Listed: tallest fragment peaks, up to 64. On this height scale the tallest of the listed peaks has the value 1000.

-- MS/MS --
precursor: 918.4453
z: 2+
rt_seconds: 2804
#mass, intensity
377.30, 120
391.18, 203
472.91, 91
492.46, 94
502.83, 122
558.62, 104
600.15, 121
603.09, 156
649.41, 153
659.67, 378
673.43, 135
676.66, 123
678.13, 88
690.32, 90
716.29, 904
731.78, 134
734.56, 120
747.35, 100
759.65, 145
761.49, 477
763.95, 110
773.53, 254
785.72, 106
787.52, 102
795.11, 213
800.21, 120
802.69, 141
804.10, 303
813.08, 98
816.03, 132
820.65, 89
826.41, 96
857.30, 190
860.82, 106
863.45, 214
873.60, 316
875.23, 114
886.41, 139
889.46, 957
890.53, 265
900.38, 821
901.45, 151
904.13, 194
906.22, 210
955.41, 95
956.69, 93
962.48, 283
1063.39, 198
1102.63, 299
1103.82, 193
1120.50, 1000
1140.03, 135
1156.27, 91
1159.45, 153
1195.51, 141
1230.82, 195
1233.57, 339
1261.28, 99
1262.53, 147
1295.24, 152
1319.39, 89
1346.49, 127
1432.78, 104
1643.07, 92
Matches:
* NDPYLIGTVEELDAMR (near certain, 99%)
Calculated monoisotopic mass: 1834.8771 Da
Bond coverage: 9 of 15
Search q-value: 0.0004
Species: Anaerotignum neopropionicum
Precursor neutral mass: 1834.876 Da
Residues the ladder does not order: N1-D2, P3-Y4, E11-D13, A14-R16
Annotation: 377.30 = y3 | 603.09 = b5 | 716.29 = b6 | 734.56 = y6 | 773.53 = b7 | 804.10 = y14^2+ | 857.30 = b8-NH3 | 863.45 = y7 | 955.41 = b9-H2O | 962.48 = y8 | 1063.39 = y9 | 1102.63 = b10 | 1103.82 = b10 M+1 | 1120.50 = y10 | 1233.57 = y11 | 1346.49 = y12

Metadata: Species listed for the study: Acetobacterium wieringae and Anaerotignum neopropionicum DSM 3847. Sample details: strain: Acetobacterium wieringae strain JM + Anaerotignum neopropionicum DSM 3847; material: cell pellet; treatment: carbon monoxide with 20 mM acetate; medium: basal medium with 1 mM formate, 0.1 g/L yeast extract, 20 mM acetate, CO/N2/CO2 (50:30:20) headspace; time: day 15; extract: SDS lysate, in-gel trypsin digest; fraction: gel slice 1. Enzyme: trypsin. How were the spectra acquired? On LTQ Orbitrap, using CID. Fragment masses are of low resolution, good to about 0.5 m/z.